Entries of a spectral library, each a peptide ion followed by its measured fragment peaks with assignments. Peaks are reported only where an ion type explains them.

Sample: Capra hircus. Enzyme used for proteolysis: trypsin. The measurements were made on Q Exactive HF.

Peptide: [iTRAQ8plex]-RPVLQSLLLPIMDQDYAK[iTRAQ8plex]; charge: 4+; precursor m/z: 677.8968
101.071 7 imm. Q
104.053 21 imm. M
136.076 31 imm. Y
183.149 30 int(LP-CO)
211.144 20 int(LP)
219.080 3 int(MD-CO)
244.093 12 int(DQ)
247.075 5 int(MD)
305.210 6 intact tag
359.120 7 int(DQD)
375.133 3 int(MDQ)
449.790 18 b5++
451.314 35 y1
457.213 10 int(PIMD)
461.308 4 b1
484.301 23 b6-H2O++
490.159 5 int(MDQD)
493.306 85 b6++
522.351 32 y2
540.843 41 b7-H2O++
549.849 100 b7++
606.391 87 b8++
662.933 22 b9++
685.413 18 y3
711.457 3 b10++
800.437 10 y4
898.573 3 b5
911.472 2 y5-NH3
967.598 6 b6-H2O
985.607 13 b6
1070.688 8 a7
1098.691 17 b7
1183.782 8 a8
1211.777 15 b8
1296.868 12 a9
1324.853 12 b9
Posterior probability: 99%

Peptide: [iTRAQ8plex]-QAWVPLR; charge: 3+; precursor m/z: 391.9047
101.071 13 imm. Q
158.093 10 y1-NH3
159.092 100 imm. W
175.119 70 y1
183.150 23 int(PL-CO)
193.132 9 y3++
211.145 17 int(PL)
258.125 11 int(AW)
271.176 9 y2-NH3
288.202 15 y2
367.243 8 y3-H2O
368.231 31 y3-NH3
385.257 94 y3
433.266 77 b1
484.324 22 y4
487.276 9 b2-NH3
504.306 42 b2
670.395 13 y5
741.442 15 y6
Posterior probability: 99%

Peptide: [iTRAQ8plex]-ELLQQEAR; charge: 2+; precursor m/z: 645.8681
101.071 27 imm. Q
102.055 18 imm. E
112.087 16 imm. R-NH3
158.093 28 y1-NH3
175.119 100 y1
229.129 21 y2-NH3
240.098 14 int(QE-H2O)
242.151 14 int(LQ)
246.156 81 y2
258.110 14 int(QE)
305.209 14 intact tag
406.258 11 a1
434.251 99 b1
503.257 11 y4
519.341 13 a2
547.335 60 b2
613.308 9 y5-H2O
614.294 15 y5-NH3
631.313 25 y5
632.432 9 a3
660.420 40 b3
744.398 36 y6
788.483 28 b4
857.482 69 y7
916.537 8 b5
1045.574 11 b6
Posterior probability: 99%

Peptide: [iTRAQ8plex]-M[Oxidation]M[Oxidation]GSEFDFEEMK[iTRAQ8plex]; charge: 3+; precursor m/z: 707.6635
102.055 35 imm. E
104.053 21 imm. M
305.210 23 intact tag
451.314 100 y1
452.244 57 b1
535.281 7 b2-CH4SO
582.356 47 y2
592.303 10 b3-CH4SO
599.281 8 b2
656.302 19 b3
679.334 11 b4-CH4SO
693.387 12 y3-H2O
711.402 31 y3
743.331 11 b4
808.373 24 b5-CH4SO
840.437 14 y4
872.371 40 b5
955.439 10 b6-CH4SO
1070.474 40 b7-CH4SO
1134.467 36 b7
Posterior probability: 99%